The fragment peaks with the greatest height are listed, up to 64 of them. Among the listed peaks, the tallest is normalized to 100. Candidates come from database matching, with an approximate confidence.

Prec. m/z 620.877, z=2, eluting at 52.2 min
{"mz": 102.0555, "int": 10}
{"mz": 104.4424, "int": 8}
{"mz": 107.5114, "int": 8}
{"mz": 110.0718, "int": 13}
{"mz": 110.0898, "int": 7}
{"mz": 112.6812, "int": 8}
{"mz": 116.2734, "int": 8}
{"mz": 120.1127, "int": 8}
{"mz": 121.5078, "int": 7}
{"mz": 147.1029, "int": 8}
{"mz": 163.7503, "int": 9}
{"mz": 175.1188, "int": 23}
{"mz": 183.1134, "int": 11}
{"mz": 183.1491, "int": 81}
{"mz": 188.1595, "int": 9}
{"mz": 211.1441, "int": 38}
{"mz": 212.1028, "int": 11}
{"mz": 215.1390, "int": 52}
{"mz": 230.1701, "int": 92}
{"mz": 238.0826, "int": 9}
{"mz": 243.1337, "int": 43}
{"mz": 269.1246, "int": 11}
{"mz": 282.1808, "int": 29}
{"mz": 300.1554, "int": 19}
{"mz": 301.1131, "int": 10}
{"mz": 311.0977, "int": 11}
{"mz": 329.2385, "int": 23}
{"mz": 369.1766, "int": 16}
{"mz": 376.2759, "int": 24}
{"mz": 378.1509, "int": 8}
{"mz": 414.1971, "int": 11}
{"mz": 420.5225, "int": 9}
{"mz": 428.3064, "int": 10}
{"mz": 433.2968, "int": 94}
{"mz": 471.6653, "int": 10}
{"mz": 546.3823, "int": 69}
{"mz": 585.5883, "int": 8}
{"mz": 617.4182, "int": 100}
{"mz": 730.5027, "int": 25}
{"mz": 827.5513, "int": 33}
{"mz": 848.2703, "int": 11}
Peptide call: LEGNPIALGK(tmt)
Assignment confidence: 0.99
Mods: a TMT 6/10/11-plex tag on K10 | Elemental formula: C53[13C]4H98N13[15N]O16 | Share of listed intensity explained: 75% | Bonds covered: 8 of 9 | Residues whose order the peaks leave open: L1-E2
Marked peaks:
{"mz": 102.0555, "int": 10} [E immonium]
{"mz": 104.4424, "int": 8} [n/a]
{"mz": 107.5114, "int": 8} [n/a]
{"mz": 110.0718, "int": 13} [n/a]
{"mz": 110.0898, "int": 7} [n/a]
{"mz": 112.6812, "int": 8} [n/a]
{"mz": 116.2734, "int": 8} [n/a]
{"mz": 120.1127, "int": 8} [n/a]
{"mz": 121.5078, "int": 7} [n/a]
{"mz": 147.1029, "int": 8} [n/a]
{"mz": 163.7503, "int": 9} [n/a]
{"mz": 175.1188, "int": 23} [n/a]
{"mz": 183.1134, "int": 11} [n/a]
{"mz": 183.1491, "int": 81} [internal-PI-28]
{"mz": 188.1595, "int": 9} [n/a]
{"mz": 211.1441, "int": 38} [internal-PI]
{"mz": 212.1028, "int": 11} [internal-NP]
{"mz": 215.1390, "int": 52} [a2]
{"mz": 230.1701, "int": 92} [intact tag]
{"mz": 238.0826, "int": 9} [n/a]
{"mz": 243.1337, "int": 43} [b2]
{"mz": 269.1246, "int": 11} [internal-GNP]
{"mz": 282.1808, "int": 29} [internal-PIA]
{"mz": 300.1554, "int": 19} [b3]
{"mz": 301.1131, "int": 10} [internal-EGN]
{"mz": 311.0977, "int": 11} [n/a]
{"mz": 329.2385, "int": 23} [n/a]
{"mz": 369.1766, "int": 16} [n/a]
{"mz": 376.2759, "int": 24} [y1]
{"mz": 378.1509, "int": 8} [n/a]
{"mz": 414.1971, "int": 11} [b4]
{"mz": 420.5225, "int": 9} [n/a]
{"mz": 428.3064, "int": 10} [n/a]
{"mz": 433.2968, "int": 94} [y2]
{"mz": 471.6653, "int": 10} [n/a]
{"mz": 546.3823, "int": 69} [y3]
{"mz": 585.5883, "int": 8} [n/a]
{"mz": 617.4182, "int": 100} [y4]
{"mz": 730.5027, "int": 25} [y5]
{"mz": 827.5513, "int": 33} [y6]
{"mz": 848.2703, "int": 11} [n/a]

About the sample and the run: The specimen is from Oryctolagus cuniculus. Sample conditions: strain: New Zealand White; material: left ventricular myocardium; tmt channels: daunorubicin-treated and saline control, 3 animals each. The protease here was trypsin. Instrument used: Q Exactive. Fragmentation used: HCD.